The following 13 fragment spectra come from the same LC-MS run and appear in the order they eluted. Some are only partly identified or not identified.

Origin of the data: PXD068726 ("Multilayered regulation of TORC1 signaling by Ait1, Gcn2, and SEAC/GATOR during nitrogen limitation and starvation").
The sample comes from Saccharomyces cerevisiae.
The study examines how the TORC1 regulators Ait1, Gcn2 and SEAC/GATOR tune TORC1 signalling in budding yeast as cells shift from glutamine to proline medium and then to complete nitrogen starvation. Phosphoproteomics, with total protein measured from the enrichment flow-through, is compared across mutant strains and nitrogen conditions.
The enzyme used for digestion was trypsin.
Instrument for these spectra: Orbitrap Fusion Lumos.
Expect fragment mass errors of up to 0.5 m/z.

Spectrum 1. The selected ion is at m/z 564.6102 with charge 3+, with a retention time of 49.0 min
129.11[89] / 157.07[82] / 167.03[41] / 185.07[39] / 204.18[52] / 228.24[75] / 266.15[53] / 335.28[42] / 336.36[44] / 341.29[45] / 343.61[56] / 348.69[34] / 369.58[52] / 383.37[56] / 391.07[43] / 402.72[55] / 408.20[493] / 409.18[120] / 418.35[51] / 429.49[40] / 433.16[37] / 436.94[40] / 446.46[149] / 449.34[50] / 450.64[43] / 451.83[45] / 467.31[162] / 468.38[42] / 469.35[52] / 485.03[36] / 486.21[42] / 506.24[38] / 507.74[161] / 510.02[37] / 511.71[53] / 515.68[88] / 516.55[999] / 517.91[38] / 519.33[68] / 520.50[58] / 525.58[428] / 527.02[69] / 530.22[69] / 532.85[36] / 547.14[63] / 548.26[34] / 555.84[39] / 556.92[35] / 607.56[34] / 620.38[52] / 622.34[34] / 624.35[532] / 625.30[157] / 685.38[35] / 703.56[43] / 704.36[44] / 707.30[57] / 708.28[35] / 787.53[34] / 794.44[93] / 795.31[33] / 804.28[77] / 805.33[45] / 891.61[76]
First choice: KHS[+79.9663]PPSSPSSTTTLGK - possible, 60%; else KHSPPSS[+79.9663]PSSTTTLGK - unlikely, 20%; else KHSPPS[+79.9663]SPSSTTTLGK - unlikely, 5%
These differ only in where the modification sits.
Source protein: Enhancer of mRNA-decapping protein 1 (EDC1, P53080)
Fragment matches, taking the likeliest candidate: 129.11 = y1-H2O; 204.18 = y2; 266.15 = b2; 335.28 = b3-H3PO4; 418.35 = y4; 433.16 = b3; 446.46 = y9++; 519.33 = y5; 530.22 = b4; 620.38 = y6; 794.44 = y8; 795.31 = y8 13C; 891.61 = y9

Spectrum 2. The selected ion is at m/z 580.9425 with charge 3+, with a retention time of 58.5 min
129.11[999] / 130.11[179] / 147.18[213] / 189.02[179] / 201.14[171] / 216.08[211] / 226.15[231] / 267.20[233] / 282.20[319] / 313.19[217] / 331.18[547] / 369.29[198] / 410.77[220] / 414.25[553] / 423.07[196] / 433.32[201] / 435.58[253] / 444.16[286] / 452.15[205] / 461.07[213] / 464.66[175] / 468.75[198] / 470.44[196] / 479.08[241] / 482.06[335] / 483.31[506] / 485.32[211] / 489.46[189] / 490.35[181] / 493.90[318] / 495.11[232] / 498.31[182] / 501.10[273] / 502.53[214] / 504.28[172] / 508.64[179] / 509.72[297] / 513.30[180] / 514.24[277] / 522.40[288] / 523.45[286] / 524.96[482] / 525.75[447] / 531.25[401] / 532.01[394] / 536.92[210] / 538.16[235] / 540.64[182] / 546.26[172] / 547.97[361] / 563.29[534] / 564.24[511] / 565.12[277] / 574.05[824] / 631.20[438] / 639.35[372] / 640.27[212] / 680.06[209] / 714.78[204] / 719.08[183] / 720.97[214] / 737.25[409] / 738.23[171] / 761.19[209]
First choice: NTS[+79.9663]PDPALKPKT[+79.9663]PSK - possible, 60%; else NT[+79.9663]SPDPALKPKT[+79.9663]PSK - unlikely, 25%; else NTS[+79.9663]PDPALKPKTPS[+79.9663]K - unlikely, 5%
These differ only in where the modification sits.
Source protein: Origin recognition complex subunit 2 (ORC2, P32833)
Fragment matches, taking the likeliest candidate: 129.11 = y1-H2O; 147.18 = y1; 216.08 = b2; 313.19 = y3-H2O; 331.18 = y3; 414.25 = y4-H3PO4; 433.32 = y7++; 502.53 = b10-H3PO4++ or b9++; 524.96 = y10-H3PO4++ or y9++; 574.05 = y10++; 631.20 = y11++ or y12-H3PO4++; 639.35 = y6-H3PO4; 680.06 = y12++; 737.25 = y6; 738.23 = y6 13C

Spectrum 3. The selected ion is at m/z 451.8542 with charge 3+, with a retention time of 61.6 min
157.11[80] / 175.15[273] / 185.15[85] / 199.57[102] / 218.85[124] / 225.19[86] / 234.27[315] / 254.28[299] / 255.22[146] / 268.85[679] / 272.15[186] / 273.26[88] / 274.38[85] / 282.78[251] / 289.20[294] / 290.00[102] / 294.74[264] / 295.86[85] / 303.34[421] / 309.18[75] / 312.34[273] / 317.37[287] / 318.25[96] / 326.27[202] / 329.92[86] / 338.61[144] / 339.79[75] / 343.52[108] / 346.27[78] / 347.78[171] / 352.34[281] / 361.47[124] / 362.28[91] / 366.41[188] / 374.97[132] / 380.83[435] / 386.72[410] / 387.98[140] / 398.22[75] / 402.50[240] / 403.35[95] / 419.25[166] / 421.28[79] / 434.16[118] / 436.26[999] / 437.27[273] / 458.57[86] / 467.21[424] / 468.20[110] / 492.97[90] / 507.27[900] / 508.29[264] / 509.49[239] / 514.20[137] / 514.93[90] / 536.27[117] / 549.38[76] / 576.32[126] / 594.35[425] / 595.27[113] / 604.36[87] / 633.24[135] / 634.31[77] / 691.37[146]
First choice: S[+79.9663]ATRS[+79.9663]PSAFNR - likely, 65%; else SAT[+79.9663]RS[+79.9663]PSAFNR - unlikely, 35%
These differ only in where the modification sits.
Source protein: Trehalose synthase complex regulatory subunit TSL1 (TSL1, P38427)
Fragment matches, taking the likeliest candidate: 157.11 = y1-H2O; 175.15 = y1; 272.15 = y2-NH3; 289.20 = y2; 346.27 = y6++; 380.83 = b6++; 398.22 = b4-H3PO4; 436.26 = y3; 437.27 = y3 13C; 507.27 = y4; 508.29 = y4 13C; 549.38 = y9-H2O++; 594.35 = y5; 595.27 = y5 13C; 691.37 = y6

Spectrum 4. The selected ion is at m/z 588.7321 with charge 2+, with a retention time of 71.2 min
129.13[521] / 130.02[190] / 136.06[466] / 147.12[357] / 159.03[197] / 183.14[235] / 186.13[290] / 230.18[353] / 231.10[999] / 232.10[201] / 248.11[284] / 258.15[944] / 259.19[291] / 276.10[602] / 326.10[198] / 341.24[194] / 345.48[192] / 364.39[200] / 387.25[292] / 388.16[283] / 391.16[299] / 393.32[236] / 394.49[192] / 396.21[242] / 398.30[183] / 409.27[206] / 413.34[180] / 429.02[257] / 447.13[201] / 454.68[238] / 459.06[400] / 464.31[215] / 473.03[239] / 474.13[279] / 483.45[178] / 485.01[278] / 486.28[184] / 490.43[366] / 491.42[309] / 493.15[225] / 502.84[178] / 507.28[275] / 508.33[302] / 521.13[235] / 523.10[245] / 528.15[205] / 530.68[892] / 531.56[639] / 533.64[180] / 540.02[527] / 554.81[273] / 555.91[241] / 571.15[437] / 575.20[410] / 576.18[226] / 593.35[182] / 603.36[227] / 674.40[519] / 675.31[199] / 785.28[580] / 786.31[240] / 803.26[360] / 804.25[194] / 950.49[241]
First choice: QFEVS[+79.9663]DDEK - confident, 99%
Matched intensity: 27%
Source protein: Transcription regulatory protein SNF2 (SNF2, P22082)
Fragment matches: 129.13 = y1-H2O; 147.12 = y1; 248.11 = a2; 258.15 = b2-H2O or y2-H2O; 276.10 = y2 or b2; 391.16 = y3; 486.28 = b4-H2O; 540.02 = prec-H3PO4++; 575.20 = y5-H3PO4; 674.40 = y6-H3PO4; 675.31 = y6-H3PO4 13C; 803.26 = b7-H3PO4 or y7-H3PO4; 950.49 = y8-H3PO4

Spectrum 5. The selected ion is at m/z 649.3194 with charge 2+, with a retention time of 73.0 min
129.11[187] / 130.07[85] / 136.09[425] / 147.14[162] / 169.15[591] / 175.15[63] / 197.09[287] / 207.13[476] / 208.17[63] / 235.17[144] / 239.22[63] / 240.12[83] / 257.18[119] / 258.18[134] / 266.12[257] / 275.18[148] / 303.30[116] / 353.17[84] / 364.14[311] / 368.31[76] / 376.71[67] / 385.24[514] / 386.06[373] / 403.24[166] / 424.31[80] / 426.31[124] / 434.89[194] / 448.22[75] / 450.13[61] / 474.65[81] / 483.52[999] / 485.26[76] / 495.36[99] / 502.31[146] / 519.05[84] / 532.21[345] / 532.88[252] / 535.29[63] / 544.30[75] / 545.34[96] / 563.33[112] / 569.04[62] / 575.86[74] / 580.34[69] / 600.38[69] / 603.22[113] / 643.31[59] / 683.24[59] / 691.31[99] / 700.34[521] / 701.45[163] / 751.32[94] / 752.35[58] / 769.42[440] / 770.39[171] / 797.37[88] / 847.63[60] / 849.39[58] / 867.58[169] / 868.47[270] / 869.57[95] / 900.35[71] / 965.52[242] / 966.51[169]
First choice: YAPVS[+79.9663]PTVQQK - confident, 99%
Matched intensity: 54%
Source protein: COPII coat assembly protein SEC16 (SEC16, P48415)
Fragment matches: 129.11 = y1-H2O; 147.14 = y1; 207.13 = a2; 235.17 = b2; 257.18 = y2-H2O; 258.18 = y2-NH3; 275.18 = y2; 385.24 = y3-H2O or y7-H3PO4++; 403.24 = y3; 483.52 = y9-H3PO4++ or y8++; 485.26 = y4-NH3; 502.31 = y4; 519.05 = y10-H3PO4++; 532.21 = y9++; 580.34 = b5-H2O; 603.22 = y5; 700.34 = y6; 701.45 = y6 13C; 769.42 = y7-H3PO4; 770.39 = y7-H3PO4 13C; 797.37 = b8-H3PO4; 849.39 = y7-H2O; 868.47 = y8-H3PO4; 869.57 = y8-H3PO4 13C; 965.52 = y9-H3PO4; 966.51 = y8

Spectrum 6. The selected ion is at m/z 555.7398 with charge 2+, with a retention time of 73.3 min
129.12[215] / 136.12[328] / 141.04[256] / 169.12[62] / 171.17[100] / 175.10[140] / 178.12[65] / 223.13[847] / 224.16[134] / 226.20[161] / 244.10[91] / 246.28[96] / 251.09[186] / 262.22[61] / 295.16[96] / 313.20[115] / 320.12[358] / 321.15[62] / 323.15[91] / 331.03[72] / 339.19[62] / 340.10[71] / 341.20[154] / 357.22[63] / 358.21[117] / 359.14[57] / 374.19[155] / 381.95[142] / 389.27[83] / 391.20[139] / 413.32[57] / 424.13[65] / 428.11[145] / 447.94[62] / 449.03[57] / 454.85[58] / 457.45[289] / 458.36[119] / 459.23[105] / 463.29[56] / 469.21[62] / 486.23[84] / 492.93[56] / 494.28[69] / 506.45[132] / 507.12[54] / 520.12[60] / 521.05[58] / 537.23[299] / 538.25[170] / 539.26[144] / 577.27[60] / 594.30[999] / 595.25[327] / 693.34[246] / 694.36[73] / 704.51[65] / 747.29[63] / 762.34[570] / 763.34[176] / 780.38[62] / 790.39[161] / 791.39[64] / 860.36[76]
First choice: SYS[+79.9663]VGYQAR - probable, 95%
Matched intensity: 52%
Source protein: Choline kinase (CKI1, P20485)
Fragment matches: 136.12 = Y immonium; 175.10 = y1; 223.13 = a2; 246.28 = y2; 251.09 = b2; 320.12 = b3-H3PO4; 357.22 = y3-NH3; 374.19 = y3; 463.29 = y8-H3PO4++; 537.23 = y4; 577.27 = y5-NH3; 594.30 = y5; 595.25 = y5 13C; 693.34 = y6; 694.36 = y6 13C; 762.34 = y7-H3PO4; 763.34 = y7-H3PO4 13C; 860.36 = y7

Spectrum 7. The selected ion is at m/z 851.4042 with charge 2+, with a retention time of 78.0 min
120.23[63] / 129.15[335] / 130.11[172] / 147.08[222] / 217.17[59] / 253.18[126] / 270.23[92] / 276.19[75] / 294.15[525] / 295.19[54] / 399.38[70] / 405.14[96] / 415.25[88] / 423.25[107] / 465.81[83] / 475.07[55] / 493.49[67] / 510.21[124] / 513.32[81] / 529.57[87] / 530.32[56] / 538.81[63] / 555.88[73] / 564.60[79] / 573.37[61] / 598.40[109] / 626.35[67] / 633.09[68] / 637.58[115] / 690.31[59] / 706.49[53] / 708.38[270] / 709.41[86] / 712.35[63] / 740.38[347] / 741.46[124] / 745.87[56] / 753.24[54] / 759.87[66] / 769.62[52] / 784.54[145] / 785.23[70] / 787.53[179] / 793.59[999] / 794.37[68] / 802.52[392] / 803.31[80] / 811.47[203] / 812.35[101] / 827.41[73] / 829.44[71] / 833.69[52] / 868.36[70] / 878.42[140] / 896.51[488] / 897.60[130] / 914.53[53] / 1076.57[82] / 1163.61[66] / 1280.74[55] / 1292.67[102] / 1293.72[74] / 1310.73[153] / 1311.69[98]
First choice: LRENLNSS[+79.9663]PTSEFK - probable, 90%; else LRENLNSSPT[+79.9663]SEFK - unlikely, 5%
These differ only in where the modification sits.
Matched intensity: 53%
Source protein: DNA polymerase alpha catalytic subunit A (POL1, P13382)
Fragment matches, taking the likeliest candidate: 129.15 = y1-H2O; 147.08 = y1; 253.18 = b2-NH3; 270.23 = b2; 276.19 = y2-H2O; 294.15 = y2; 399.38 = b3; 405.14 = y3-H2O or b7-H2O++; 423.25 = y3; 510.21 = y4; 513.32 = b4; 538.81 = y9++; 598.40 = a5; 626.35 = b5; 690.31 = y6-H2O; 708.38 = y6; 709.41 = y6 13C; 712.35 = a6; 740.38 = b6; 741.46 = b6 13C; 745.87 = y13-H3PO4++; 802.52 = prec-H3PO4++; 827.41 = b7; 896.51 = b8-H3PO4; 897.60 = b8-H3PO4 13C; 1076.57 = y9; 1310.73 = b12-H3PO4; 1311.69 = b12-H3PO4 13C

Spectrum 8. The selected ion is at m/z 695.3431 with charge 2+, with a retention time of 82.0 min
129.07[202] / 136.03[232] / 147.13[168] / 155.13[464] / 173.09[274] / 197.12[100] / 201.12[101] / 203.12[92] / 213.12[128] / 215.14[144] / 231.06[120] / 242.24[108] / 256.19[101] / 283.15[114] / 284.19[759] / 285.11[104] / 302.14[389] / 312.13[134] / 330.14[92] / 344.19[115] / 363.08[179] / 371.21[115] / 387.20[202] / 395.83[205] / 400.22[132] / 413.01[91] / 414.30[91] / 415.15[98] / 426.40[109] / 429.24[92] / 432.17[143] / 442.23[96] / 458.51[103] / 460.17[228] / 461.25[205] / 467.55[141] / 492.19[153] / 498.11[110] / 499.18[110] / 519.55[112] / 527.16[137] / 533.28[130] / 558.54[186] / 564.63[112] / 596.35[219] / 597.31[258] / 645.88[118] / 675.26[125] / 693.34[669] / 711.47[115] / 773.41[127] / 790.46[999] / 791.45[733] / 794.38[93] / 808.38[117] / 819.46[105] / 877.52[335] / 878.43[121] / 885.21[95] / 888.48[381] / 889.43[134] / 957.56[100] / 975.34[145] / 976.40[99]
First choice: ATEISPPPVSPS[+79.9663]K - possible, 50%; else ATEISPPPVS[+79.9663]PSK - possible, 45%
These differ only in where the modification sits.
Source protein: mRNA transport factor GFD1 (GFD1, Q04839)
Fragment matches, taking the likeliest candidate: 129.07 = y1-H2O; 147.13 = y1; 155.13 = b2-H2O; 173.09 = b2; 284.19 = b3-H2O; 302.14 = b3; 387.20 = a4; 400.22 = y4-H3PO4; 415.15 = b4; 498.11 = y4; 596.35 = y6-H3PO4; 597.31 = y5; 693.34 = y7-H3PO4; 773.41 = y7-H2O; 790.46 = y8-H3PO4; 877.52 = y9-H3PO4; 878.43 = y9-H3PO4 13C; 888.48 = y8; 889.43 = y8 13C; 975.34 = y9; 976.40 = y9 13C

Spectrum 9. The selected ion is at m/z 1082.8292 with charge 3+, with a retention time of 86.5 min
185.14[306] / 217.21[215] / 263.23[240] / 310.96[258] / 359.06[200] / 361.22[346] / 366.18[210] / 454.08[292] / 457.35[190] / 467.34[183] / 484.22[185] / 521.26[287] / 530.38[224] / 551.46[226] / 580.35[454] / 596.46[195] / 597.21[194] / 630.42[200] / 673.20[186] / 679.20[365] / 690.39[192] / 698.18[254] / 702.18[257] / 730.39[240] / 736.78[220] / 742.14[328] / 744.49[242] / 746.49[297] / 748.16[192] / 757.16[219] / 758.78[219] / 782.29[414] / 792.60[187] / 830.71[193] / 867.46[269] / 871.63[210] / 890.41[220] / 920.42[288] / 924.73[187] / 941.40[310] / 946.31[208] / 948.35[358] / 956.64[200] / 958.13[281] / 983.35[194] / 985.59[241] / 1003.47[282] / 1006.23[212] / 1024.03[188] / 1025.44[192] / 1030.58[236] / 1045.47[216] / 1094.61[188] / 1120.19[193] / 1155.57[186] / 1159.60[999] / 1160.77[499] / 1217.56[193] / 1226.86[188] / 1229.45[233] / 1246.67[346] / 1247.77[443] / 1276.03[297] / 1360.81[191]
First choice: EDAHEDPVS[+79.9663]PKAGSEEEISPNSTSNVVVSR - unlikely, 35%; else EDAHEDPVSPKAGS[+79.9663]EEEISPNSTSNVVVSR - unlikely, 35%; else EDAHEDPVSPKAGSEEEIS[+79.9663]PNSTSNVVVSR - unlikely, 15%
These differ only in where the modification sits.
Source protein: Autophagy-related protein 19 (ATG19, P35193)
Fragment matches, taking the likeliest candidate: 217.21 = a2; 361.22 = y3; 530.38 = b10-H3PO4++; 580.35 = y11++; 673.20 = y6; 679.20 = b6-H2O or b12++; 946.31 = y18++; 948.35 = y9; 1045.47 = y20++ or y10-NH3; 1159.60 = y11; 1160.77 = y11 13C; 1226.86 = y24-H3PO4++ or y23++; 1246.67 = y12; 1276.03 = y24++

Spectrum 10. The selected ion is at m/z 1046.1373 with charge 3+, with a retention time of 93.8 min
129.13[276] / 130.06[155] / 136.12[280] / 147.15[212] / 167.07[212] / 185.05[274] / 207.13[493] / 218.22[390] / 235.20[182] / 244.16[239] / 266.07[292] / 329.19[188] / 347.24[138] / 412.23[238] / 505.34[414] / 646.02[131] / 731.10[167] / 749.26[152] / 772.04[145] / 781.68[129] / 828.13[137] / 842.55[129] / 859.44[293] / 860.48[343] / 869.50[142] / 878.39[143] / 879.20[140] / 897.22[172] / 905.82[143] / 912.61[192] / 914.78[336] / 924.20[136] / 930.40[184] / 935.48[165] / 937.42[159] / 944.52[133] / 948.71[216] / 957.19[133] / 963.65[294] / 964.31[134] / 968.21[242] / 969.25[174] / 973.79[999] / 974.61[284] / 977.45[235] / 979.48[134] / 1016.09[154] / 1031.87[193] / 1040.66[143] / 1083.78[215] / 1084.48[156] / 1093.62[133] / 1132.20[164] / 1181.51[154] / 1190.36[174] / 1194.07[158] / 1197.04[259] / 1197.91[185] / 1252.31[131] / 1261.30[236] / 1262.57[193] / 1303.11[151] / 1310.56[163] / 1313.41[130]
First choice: YAPSVQLNHT[+79.9663]PRDAEDLGDVEEDSAEAK - probable, 95%
Matched intensity: 39%
Source protein: Histone deacetylase RPD3 (RPD3, P32561)
Fragment matches: 129.13 = y1-H2O; 136.12 = Y immonium; 147.15 = y1; 207.13 = a2; 218.22 = y2; 235.20 = b2; 329.19 = y3-H2O; 347.24 = y3; 505.34 = y5; 749.26 = y7; 860.48 = y8-H2O; 878.39 = y8; 973.79 = y18++ or b26+++; 977.45 = y9; 1093.62 = b10-H3PO4; 1197.04 = y22-H3PO4++; 1261.30 = y23-H3PO4++; 1262.57 = y12

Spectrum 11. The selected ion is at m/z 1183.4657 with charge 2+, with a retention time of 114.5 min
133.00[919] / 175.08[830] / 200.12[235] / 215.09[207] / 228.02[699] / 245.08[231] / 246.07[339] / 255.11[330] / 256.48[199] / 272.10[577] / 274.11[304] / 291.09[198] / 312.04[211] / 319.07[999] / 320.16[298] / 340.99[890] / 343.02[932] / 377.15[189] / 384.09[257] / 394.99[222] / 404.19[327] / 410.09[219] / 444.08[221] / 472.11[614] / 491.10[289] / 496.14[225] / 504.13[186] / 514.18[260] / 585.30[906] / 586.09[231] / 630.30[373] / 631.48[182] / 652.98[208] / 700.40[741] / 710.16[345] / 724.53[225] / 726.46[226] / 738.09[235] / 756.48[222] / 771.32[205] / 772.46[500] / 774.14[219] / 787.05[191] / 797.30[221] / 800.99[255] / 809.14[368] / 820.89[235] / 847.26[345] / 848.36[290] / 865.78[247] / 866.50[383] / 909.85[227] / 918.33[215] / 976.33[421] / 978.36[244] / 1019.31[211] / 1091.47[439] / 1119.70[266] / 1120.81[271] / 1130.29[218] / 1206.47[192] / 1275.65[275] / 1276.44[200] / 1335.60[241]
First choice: TGC[+57.0215]IS[+79.9663]EEDTSDDEFDIEAPR - likely, 75%; else TGC[+57.0215]ISEEDTS[+79.9663]DDEFDIEAPR - unlikely, 10%; else TGC[+57.0215]ISEEDT[+79.9663]SDDEFDIEAPR - unlikely, 10%
These differ only in where the modification sits.
Source protein: Endosomal/prevacuolar sodium/hydrogen exchanger (NHX1, Q04121)
Fragment matches, taking the likeliest candidate: 175.08 = y1; 272.10 = y2; 291.09 = a3; 319.07 = b3; 343.02 = y3; 404.19 = a4; 472.11 = y4; 585.30 = y5; 630.30 = b6-H3PO4; 631.48 = b6-H3PO4 13C; 700.40 = y6; 710.16 = b6-H2O; 847.26 = y7; 976.33 = y8; 1091.47 = y9; 1206.47 = y10

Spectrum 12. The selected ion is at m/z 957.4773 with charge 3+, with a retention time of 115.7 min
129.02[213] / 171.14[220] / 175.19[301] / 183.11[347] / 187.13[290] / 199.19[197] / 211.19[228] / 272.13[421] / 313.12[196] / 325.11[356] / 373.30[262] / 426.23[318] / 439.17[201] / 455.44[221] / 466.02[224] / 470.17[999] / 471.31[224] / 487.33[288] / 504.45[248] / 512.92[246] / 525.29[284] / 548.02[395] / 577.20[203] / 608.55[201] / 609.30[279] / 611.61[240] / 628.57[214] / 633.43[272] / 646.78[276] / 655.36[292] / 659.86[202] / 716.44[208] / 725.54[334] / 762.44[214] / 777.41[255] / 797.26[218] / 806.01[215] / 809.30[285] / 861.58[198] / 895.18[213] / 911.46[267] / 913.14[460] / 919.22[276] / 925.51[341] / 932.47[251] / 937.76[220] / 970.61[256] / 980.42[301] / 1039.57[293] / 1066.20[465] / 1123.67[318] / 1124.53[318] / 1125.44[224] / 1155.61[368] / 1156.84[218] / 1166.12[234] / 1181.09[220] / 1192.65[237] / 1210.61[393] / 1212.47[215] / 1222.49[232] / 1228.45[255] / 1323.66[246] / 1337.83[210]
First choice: TPLNVTAVDNSSHLISPDVSVSS[+79.9663]PTPR - possible, 55%; else TPLNVTAVDNSSHLISPDVS[+79.9663]VSSPTPR - unlikely, 25%; else TPLNVTAVDNSSHLISPDVSVS[+79.9663]SPTPR - unlikely, 15%
These differ only in where the modification sits.
Source protein: E3 SUMO-protein ligase SIZ1 (SIZ1, Q04195)
Fragment matches, taking the likeliest candidate: 171.14 = a2; 175.19 = y1; 187.13 = y3++; 199.19 = b2; 272.13 = y2; 373.30 = y3; 426.23 = b4; 470.17 = y4; 471.31 = y4 13C; 525.29 = b5; 609.30 = b6-NH3; 659.86 = b13-H2O++ or y19-H3PO4+++; 716.44 = b14-H2O++ or y21-H3PO4+++; 725.54 = b14++; 911.46 = b9 or y9-H3PO4; 980.42 = y18++; 1124.53 = y10; 1125.44 = y10 13C; 1210.61 = y12-H3PO4; 1323.66 = y13-H3PO4

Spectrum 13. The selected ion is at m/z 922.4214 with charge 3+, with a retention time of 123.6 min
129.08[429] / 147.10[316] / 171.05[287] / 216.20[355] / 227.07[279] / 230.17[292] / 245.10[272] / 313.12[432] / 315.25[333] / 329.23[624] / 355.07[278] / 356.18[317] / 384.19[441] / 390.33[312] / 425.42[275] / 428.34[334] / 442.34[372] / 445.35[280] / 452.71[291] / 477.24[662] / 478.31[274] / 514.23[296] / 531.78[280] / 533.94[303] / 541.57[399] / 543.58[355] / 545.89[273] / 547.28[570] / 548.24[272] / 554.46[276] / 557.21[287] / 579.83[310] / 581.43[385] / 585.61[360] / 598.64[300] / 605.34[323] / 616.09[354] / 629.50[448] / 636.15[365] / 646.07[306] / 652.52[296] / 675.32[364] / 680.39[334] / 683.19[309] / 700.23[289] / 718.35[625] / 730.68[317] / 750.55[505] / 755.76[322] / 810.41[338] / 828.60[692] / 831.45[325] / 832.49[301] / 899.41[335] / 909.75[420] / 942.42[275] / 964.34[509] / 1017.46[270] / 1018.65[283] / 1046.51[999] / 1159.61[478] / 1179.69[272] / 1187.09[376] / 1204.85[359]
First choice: S[+79.9663]PSHDNEAGSVDNSEISQLLQSAATK - likely, 70%; else SPS[+79.9663]HDNEAGSVDNSEISQLLQSAATK - unlikely, 15%; else SPSHDNEAGS[+79.9663]VDNSEISQLLQSAATK - unlikely, 5%
These differ only in where the modification sits.
Source protein: DNA-binding protein REB1 (REB1, P21538)
Fragment matches, taking the likeliest candidate: 129.08 = y1-H2O; 147.10 = y1; 230.17 = y2-H2O or y5-H2O++; 245.10 = b4++; 390.33 = y4; 477.24 = y5; 478.31 = y5 13C; 531.78 = b10++; 581.43 = b11++; 605.34 = y6; 718.35 = y7; 831.45 = y8; 942.42 = y9-NH3; 964.34 = b10-H3PO4; 1046.51 = y10; 1159.61 = y11; 1179.69 = b22-H2O++